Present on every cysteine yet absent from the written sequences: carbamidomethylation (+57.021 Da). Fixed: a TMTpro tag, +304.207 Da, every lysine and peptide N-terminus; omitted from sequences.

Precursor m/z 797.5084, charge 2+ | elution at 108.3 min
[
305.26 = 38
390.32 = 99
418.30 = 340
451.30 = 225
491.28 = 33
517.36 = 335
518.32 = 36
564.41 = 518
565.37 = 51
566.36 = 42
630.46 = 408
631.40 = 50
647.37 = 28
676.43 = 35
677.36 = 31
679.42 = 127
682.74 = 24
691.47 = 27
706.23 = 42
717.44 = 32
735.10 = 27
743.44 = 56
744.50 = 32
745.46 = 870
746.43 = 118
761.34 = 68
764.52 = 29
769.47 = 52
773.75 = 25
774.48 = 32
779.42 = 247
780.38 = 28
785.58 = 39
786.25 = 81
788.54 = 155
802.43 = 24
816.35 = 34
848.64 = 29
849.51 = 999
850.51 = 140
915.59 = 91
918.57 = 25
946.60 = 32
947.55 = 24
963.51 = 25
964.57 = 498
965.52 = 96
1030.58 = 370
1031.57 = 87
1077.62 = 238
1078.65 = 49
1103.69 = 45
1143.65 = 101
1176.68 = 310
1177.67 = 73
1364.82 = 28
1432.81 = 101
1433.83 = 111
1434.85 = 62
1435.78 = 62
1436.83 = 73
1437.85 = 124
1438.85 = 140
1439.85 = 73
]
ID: IVLN(+0.98)GIDLK (98%)
Molecular formula: C61[13C]14H130N12[15N]4O20 | Precursor mass error: +1.5 ppm | Share of listed intensity explained: 77% | From protein: UDP-N-acetylglucosamine--peptide N-acetylglucosaminyltransferase 110 kDa subunit (Ogt, P56558) | Protein positions: 724-732 | Measured neutral mass: 1593.002 Da | Residues the ladder does not order: none
Identified fragments: y1 = 451.30, y2 = 564.41, y3 = 679.42, y5 = 849.51, y6 = 964.57, y7 = 1077.62, y8 = 1176.68, b1 = 418.30, b2 = 517.36, b3 = 630.46, b4 = 745.46, b5 = 802.43, b6 = 915.59, b7 = 1030.58, b8 = 1143.65, y6-H2O = 946.60, b5-NH3 = 785.58, a1 = 390.32, a4 = 717.44, precursor-H2O^2 = 788.54, b2 13C = 518.32, y2 13C = 565.37, b3 13C = 631.40, b4 13C = 746.43, y5 13C = 850.51, y6 13C = 965.52, b7 13C = 1031.57, y7 13C = 1078.65, y8 13C = 1177.67

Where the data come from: Species: Rattus norvegicus. Sample details: strain: Sprague Dawley; material: supraoptic nucleus (neuronal cell bodies); group: treatments mixed within TMT plex: control and 48 h water deprivation; fraction: 12. The proteins were cleaved with trypsin. MS2 spectra: CID, acquired on Orbitrap Fusion Lumos. Low-resolution MS/MS; allow 0.5 m/z on fragment masses.